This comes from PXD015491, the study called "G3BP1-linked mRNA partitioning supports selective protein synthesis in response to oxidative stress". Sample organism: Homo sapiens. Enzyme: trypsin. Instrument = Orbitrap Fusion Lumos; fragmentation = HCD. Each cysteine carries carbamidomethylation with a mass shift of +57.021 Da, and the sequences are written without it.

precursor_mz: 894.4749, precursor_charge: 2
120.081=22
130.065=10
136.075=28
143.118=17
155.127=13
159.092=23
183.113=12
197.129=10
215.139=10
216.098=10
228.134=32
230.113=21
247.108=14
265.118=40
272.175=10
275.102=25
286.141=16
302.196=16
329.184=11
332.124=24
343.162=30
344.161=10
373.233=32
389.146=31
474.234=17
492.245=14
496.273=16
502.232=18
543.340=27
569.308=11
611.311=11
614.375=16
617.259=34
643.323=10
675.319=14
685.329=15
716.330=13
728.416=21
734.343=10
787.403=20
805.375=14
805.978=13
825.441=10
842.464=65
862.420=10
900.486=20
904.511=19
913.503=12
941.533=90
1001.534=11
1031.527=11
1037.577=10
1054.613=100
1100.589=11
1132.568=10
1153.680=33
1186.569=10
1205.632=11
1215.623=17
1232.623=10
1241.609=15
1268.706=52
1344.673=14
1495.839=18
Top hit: EYGGLDVLVNNAGIAFK(+8.01) (0.99)
Monoisotopic mass: 1786.9345 Da
Mass error: +0.4 ppm
Matched intensity: 63%
Taxon: Homo sapiens
Precursor neutral mass: 1786.935 Da
Residues whose order the peaks leave open: E1-Y2, G3-L5, G13-I14
Annotation:
120.081	imm(F)
136.075	imm(Y)
155.127	y(1)
228.134	internal GGL
265.118	a(2)
275.102	b(2)-H2O
286.141	internal GLD
302.196	y(2)
332.124	b(3)-H2O
343.162	internal GGLD
373.233	y(3)
389.146	b(4)-H2O
502.232	b(5)-H2O
543.340	y(5)
614.375	y(6)
617.259	b(6)-H2O
716.330	b(7)-H2O
728.416	y(7)
734.343	b(7)
825.441	y(8)-NH3
842.464	y(8)
941.533	y(9)
1037.577	y(10)-NH3
1054.613	y(10)
1153.680	y(11)
1268.706	y(12)
1495.839	y(15)